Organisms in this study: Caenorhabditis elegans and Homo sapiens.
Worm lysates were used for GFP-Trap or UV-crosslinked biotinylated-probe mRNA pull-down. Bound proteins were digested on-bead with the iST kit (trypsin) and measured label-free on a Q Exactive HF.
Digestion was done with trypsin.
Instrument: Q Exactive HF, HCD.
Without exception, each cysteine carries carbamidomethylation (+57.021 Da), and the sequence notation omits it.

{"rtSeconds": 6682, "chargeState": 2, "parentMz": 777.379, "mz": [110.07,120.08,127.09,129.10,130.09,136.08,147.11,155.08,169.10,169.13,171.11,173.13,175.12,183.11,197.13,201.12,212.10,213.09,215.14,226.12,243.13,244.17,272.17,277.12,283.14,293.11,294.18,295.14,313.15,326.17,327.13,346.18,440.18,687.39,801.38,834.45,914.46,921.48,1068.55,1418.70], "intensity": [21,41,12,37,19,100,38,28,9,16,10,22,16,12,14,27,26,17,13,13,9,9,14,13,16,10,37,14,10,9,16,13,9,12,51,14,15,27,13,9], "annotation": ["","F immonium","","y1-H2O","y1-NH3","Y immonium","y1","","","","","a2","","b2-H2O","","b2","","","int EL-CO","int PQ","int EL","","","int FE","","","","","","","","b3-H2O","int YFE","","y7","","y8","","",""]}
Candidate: LSYFELPQDENAK (90%)
Chemical formula: C70H104N16O24
Calculated mass: 1552.7409 Da
Matched intensity: 53%
Bond coverage: 4 of 12
From protein: Splicing factor 3B subunit 3 (teg-4, O44985)
Position in protein: 871-883
Order taken from the database: L1-S2, Y3-E5, P7-A12